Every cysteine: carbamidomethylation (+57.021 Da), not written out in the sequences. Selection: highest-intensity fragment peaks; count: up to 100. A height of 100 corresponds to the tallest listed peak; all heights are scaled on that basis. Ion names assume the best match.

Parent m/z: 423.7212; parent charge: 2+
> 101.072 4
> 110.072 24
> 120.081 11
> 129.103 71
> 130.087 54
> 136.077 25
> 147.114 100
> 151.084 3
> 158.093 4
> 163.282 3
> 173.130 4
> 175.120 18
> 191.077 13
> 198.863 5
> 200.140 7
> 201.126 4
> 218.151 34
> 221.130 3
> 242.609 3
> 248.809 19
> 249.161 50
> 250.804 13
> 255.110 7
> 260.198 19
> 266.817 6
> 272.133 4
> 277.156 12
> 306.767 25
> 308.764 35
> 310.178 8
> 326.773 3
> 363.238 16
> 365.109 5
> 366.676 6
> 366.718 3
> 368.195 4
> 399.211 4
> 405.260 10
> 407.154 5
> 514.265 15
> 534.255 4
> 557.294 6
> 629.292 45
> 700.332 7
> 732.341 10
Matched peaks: 147.114 (y1) | 218.151 (y2) | 272.133 (b2) | 514.265 (b4) | 629.292 (b5) | 700.332 (b6) | 129.103 (y1-H2O) | 130.087 (y1-NH3) | 200.140 (y2-H2O) | 201.126 (y2-NH3) | 557.294 (y5-H2O) | 255.110 (b2-NH3) | 368.195 (b3-NH3)
Top candidate: DRIEDAK (95%)
Molecular formula: C34H59N11O14
Monoisotopic mass: 845.4243 Da
Error: +4.2 ppm
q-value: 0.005
Order taken from the database: D1-R2, I3-E4

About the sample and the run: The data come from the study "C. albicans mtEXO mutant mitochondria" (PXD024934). Sample organism: Candida albicans. Sample conditions: material: isolated mitochondria; extract: FASP trypsin digest. Cleaved with trypsin. Data were collected with HCD fragmentation on LTQ Orbitrap Elite.